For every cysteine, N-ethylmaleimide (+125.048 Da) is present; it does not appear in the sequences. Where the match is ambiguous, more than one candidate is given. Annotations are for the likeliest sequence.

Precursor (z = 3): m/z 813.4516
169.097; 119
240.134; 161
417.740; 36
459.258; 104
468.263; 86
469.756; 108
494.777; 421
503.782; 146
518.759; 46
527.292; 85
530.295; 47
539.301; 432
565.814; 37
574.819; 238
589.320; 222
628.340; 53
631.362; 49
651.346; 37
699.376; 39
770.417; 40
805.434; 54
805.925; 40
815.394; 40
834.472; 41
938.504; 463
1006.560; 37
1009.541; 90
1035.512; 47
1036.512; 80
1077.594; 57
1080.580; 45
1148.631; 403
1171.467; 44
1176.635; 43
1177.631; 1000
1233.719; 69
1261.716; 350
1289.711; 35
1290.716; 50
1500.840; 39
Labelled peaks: {"527.292": "y5", "628.340": "y6 +T", "699.376": "y7 +A", "770.417": "y8 +A", "938.504": "y10 +PA", "469.756": "y10²⁺", "1009.541": "y11 +A", "1080.580": "y12 +A", "1177.631": "y13 +P", "589.320": "y13²⁺", "1290.716": "y14 +I", "834.472": "b8", "417.740": "b8²⁺", "468.263": "b9²⁺ +T", "1006.560": "b10 +A", "503.782": "b10²⁺", "1077.594": "b11 +A", "539.301": "b11²⁺", "1148.631": "b12 +A", "574.819": "b12²⁺", "1261.716": "b13 +I", "631.362": "b13²⁺", "1500.840": "b16 +PAA", "459.258": "b9-H2O²⁺", "494.777": "b10-H2O²⁺", "530.295": "b11-H2O²⁺", "565.814": "b12-H2O²⁺", "1233.719": "a13", "169.097": "internal-PA", "240.134": "internal-PAA"}
Peptide call: R[+10.0083]VPTEGLATAAAIPAAPAAATPTSSK[+8.0142]
Chance of being right: 0.99
Mods: a heavy SILAC label on R1 and a heavy SILAC label on K26
Molecular formula: C93[13C]12H178N24[15N]6O35
Monoisotopic mass: 2437.3296 Da
Bonds covered: 13 of 25
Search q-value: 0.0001
Protein: JIL-1 anchoring and stabilizing protein, isoform A (Jasper, Q9VAA9)
Protein positions: 174-199
Organism: Drosophila melanogaster
Order not fixed by the main ion series: R1-A8, P17-A18, P22-K26

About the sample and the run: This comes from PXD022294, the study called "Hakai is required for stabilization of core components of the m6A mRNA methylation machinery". Taxonomy: Drosophila melanogaster. Sample details: strain: S2R+; material: cells; silac mix: Hakai knockdown (heavy) vs lacZ control knockdown (light), forward. The protease used was trypsin. Acquisition details: instrument Q Exactive Plus, fragmentation HCD.